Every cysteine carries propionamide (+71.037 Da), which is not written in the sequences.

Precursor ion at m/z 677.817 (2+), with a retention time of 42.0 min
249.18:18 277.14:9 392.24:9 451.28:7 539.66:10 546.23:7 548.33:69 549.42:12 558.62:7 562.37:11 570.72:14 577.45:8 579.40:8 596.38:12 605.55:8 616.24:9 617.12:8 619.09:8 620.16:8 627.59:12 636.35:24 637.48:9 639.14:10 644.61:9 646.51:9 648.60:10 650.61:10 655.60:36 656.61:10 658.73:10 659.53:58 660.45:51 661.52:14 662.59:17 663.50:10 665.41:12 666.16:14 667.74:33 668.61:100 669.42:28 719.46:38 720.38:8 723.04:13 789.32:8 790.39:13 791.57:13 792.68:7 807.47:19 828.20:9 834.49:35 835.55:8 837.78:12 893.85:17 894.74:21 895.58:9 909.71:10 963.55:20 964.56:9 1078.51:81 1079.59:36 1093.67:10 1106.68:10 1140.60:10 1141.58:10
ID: YLDEN(deam)GNPYLR (confidence 99%)
Chemical formula: C60H87N15O21 | Share of listed intensity explained: 47% | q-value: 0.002 | Observed mass: 1353.619 Da | Order not fixed by the main ion series: G6-N7, Y9-R11
Fragment ions:
249.18	a2
277.14	b2
392.24	b3
451.28	y3
548.33	y4
549.42	y4 13C
596.38	y10^2
636.35	b5
637.48	b5 13C
668.61	precursor-H2O^2
719.46	y6
720.38	y6 13C
789.32	b7-H2O
790.39	b7-NH3
807.47	b7
834.49	y7
835.55	y7 13C
963.55	y8
964.56	y8 13C
1078.51	y9
1079.59	y9 13C

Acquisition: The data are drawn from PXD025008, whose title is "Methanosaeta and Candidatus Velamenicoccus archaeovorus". Differential ultracentrifugation (10 000 S and 100 S), protein extraction, SDS-PAGE with 10 slices per lane, in-gel trypsin digestion, C18 ZipTip cleanup, Easy-nLC II nano-HPLC with LTQ Orbitrap Velos MS/MS. Sample conditions: run type: fraction series; organism: Methanosaeta and Candidatus Velamenicoccus archaeovorus (enrichment culture); material: cells; medium: methanogenic medium with limonene as carbon source; extract: 10 000 S pellet (10kS cells); fraction: gel slice 02. Digestion protease: trypsin. Instrument = LTQ Orbitrap Velos; fragmentation = CID. Fragment masses are of low resolution, good to about 0.5 m/z.